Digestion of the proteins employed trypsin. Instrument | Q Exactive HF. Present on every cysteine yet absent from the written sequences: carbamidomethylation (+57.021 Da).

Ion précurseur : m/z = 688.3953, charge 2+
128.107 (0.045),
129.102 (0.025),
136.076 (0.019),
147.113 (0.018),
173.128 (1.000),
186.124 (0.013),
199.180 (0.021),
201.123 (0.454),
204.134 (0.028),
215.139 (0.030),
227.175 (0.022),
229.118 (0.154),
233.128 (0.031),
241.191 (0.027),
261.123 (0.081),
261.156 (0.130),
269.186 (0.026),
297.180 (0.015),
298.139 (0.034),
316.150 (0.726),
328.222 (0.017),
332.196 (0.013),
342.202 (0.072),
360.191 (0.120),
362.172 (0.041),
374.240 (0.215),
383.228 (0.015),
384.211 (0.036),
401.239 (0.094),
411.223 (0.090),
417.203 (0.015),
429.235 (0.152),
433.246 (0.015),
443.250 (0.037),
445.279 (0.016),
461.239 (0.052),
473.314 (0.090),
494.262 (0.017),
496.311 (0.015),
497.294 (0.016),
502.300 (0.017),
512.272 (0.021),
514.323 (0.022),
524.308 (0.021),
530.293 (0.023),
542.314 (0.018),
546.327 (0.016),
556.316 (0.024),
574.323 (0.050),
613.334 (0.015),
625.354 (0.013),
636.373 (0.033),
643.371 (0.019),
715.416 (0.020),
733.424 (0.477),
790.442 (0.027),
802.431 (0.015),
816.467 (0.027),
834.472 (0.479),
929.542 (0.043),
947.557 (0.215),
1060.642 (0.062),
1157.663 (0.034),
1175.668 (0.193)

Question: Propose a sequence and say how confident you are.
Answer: SIDLLTPYVLGGK (confidence 0.99)

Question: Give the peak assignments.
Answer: a2 = 173.128, b3 = 316.150, y8 = 834.472, y7 = 733.424, b2 = 201.123, y9 = 947.557, y4 = 374.240, y11 = 1175.668, internal ID = 229.118, b4 = 429.235, y3 = 261.156, internal PYV = 360.191, a4 = 401.239, b4-H2O = 411.223, y5 = 473.314, internal PY = 261.123, internal IDL = 342.202, y10 = 1060.642, internal TPYV = 461.239, y9-H2O = 929.542, internal TPY = 362.172, internal DLLT = 443.250, y11-H2O = 1157.663, b3-H2O = 298.139, y6 = 636.373, internal PY-CO = 233.128, internal LT = 215.139, y2 = 204.134, y8-H2O = 816.467, y1-H2O = 129.102, internal LL = 227.175, a5 = 514.323, internal LL-CO = 199.180, b5-H2O = 524.308, b6 = 643.371, immonium Y = 136.076, y1 = 147.113, b5 = 542.314, internal LLT = 328.222, internal YVLG = 433.246, y2-H2O = 186.124, b6-H2O = 625.354